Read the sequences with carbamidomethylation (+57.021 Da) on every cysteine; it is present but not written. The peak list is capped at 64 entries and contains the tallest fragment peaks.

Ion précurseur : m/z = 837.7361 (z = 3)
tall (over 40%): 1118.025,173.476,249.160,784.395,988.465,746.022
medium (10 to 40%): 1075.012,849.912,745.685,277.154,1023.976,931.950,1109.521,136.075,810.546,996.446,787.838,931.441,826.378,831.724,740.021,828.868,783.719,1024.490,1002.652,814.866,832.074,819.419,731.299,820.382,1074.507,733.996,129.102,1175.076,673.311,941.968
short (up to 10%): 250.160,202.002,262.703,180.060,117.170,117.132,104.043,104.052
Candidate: YLSTANYGHFTDQTKPWEQPK
How sure: 0.90
Could also be: -
PTMs: none
Molecular formula: C115H163N29O35
Theoretical neutral mass: 2510.1866 Da
Bonds covered: 7 of 20
Protein: S-adenosylmethionine synthase (sam1, B6K4U6)
Neutral mass: 2510.186 Da
Specificity: one end was not made by the enzyme
Residues whose order the peaks leave open: Y1-L2, G8-K15, P16-K21
Ion assignments: 1118.03 y19++, 249.16 a2, 784.40 y6, 988.47 y16++, 746.02 y19+++ M+1, 849.91 y14++, 745.69 y19+++, 277.15 b2, 1023.98 y17++, 931.95 y15++ M+1, 1109.52 y19-NH3++, 136.08 Imm-Y, 931.44 y15++, 831.72 prec-H2O+++, 1074.51 y18++, 129.10 y1-H2O

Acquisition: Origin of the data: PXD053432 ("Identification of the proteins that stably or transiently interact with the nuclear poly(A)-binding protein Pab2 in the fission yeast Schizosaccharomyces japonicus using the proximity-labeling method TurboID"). The material is from Schizosaccharomyces japonicus. Cells lysed in RIPA buffer; biotinylated proteins captured on streptavidin beads, trypsin-digested, desalted on SOLAµ plates; label-free nanoLC-MS/MS (Easy-nLC 1200, 60-min C18 gradient) on Orbitrap Fusion; MaxQuant search. Experimental condition: material: vegetative cells; genotype: Pab2-TurboID fusion; treatment: bait: Pab2-TurboID proximity labeling; extract: streptavidin enrichment of biotinylated proteins. The peptides come from proteins digested with trypsin. Run on Orbitrap Fusion, fragmented with HCD.